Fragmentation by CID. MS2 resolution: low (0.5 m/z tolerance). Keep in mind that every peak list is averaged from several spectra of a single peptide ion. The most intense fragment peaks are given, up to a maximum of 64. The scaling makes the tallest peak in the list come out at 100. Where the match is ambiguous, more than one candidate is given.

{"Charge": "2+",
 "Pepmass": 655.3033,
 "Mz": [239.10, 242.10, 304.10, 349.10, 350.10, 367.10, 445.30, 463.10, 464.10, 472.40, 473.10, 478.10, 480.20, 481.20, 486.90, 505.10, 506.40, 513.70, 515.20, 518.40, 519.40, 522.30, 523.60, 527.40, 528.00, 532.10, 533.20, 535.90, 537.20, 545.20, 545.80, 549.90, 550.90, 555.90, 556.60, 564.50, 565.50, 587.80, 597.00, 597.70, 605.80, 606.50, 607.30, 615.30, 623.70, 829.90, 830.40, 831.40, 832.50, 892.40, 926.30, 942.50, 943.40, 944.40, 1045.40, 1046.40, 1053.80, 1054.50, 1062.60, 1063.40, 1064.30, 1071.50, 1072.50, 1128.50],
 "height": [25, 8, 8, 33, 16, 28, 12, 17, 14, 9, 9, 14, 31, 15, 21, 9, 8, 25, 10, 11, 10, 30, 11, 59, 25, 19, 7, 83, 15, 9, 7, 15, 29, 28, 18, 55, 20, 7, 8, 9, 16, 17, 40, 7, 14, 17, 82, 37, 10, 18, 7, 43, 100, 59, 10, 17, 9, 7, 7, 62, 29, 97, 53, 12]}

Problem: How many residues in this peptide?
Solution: Peptide length = 12 residues.

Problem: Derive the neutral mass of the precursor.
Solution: 1308.592 Da, the result of (m/z minus 1.00728) times 2.

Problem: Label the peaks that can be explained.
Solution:
m/z 239.10: y2
m/z 304.10: b3
m/z 349.10: y3-H2O
m/z 367.10: y3
m/z 480.20: y4
m/z 505.10: b5
m/z 532.10: y10++
m/z 605.80: y11++
m/z 830.40: b8
m/z 831.40: b8 iso1
m/z 892.40: y8
m/z 926.30: b9-NH3
m/z 943.40: b9
m/z 944.40: b9 iso1
m/z 1045.40: y10-H2O
m/z 1046.40: y10-NH3
m/z 1054.50: b10-NH3
m/z 1063.40: y10
m/z 1064.30: y10 iso1
m/z 1071.50: b10
m/z 1072.50: b10 iso1
m/z 1128.50: b11

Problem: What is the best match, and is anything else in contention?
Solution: VFGNSHGMLQGY
Estimated confidence: firm

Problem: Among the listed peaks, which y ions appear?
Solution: y2, y3, y4, y8, y10 and y11.